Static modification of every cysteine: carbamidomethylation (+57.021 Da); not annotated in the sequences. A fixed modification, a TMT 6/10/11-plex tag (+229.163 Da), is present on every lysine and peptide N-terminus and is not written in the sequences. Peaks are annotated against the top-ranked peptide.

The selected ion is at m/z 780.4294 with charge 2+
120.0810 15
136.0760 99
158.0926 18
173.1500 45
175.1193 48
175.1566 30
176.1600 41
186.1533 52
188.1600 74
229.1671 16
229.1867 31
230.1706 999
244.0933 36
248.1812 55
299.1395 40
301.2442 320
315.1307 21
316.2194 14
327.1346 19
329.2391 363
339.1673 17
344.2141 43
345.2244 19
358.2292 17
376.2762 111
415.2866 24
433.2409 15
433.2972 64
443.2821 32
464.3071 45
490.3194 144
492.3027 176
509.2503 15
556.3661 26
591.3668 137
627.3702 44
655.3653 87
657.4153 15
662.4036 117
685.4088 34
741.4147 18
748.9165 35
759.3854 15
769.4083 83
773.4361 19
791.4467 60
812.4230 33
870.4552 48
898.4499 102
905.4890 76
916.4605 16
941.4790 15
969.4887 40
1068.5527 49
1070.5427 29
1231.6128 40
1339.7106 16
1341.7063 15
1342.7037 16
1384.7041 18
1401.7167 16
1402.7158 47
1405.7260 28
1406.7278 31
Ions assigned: 376.2762 (y1 +K) | 433.2972 (y2 +G) | 490.3194 (y3 +G) | 591.3668 (y4 +T) | 662.4036 (y5 +A) | 791.4467 (y6 +E) | 905.4890 (y7 +N) | 1068.5527 (y8 +Y) | 1231.6128 (y9 +Y) | 329.2391 (b1 +V) | 492.3027 (b2 +Y) | 655.3653 (b3 +Y) | 769.4083 (b4 +N) | 898.4499 (b5 +E) | 969.4887 (b6 +A) | 1070.5427 (b7 +T) | 415.2866 (y2-H2O) | 773.4361 (y6-H2O) | 301.2442 (a1) | 464.3071 (a2) | 627.3702 (a3) | 741.4147 (a4) | 870.4552 (a5) | 244.0933 (internal NE) | 299.1395 (internal YY-CO) | 315.1307 (internal NEA) | 327.1346 (internal YY) | 136.0760 (imm(Y)) | 230.1706 (whole tag)
Interpretation: VYYNEATGGK
Confidence: 99%
Chemical formula: C65[13C]8H112N14[15N]2O21
Precursor mass error: +2.9 ppm
Share of listed intensity explained: 78%
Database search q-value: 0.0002
Specificity: one end was not made by the enzyme
Stretches of unproven order: none

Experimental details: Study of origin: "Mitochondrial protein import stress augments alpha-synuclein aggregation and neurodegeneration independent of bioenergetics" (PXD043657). Source species: Mus musculus. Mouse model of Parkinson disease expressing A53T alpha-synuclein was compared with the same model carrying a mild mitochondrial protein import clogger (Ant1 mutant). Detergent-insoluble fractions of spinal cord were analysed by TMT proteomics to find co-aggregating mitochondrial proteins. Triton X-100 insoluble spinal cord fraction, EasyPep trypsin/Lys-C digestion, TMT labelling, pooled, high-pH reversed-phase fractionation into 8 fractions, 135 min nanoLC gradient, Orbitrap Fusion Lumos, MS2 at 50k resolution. The sample: material: spinal cord, Triton X-100 insoluble fraction; extract: 0.5% Triton X-100 insoluble fraction. Protease used: trypsin. Instrument of acquisition: Orbitrap Fusion Lumos.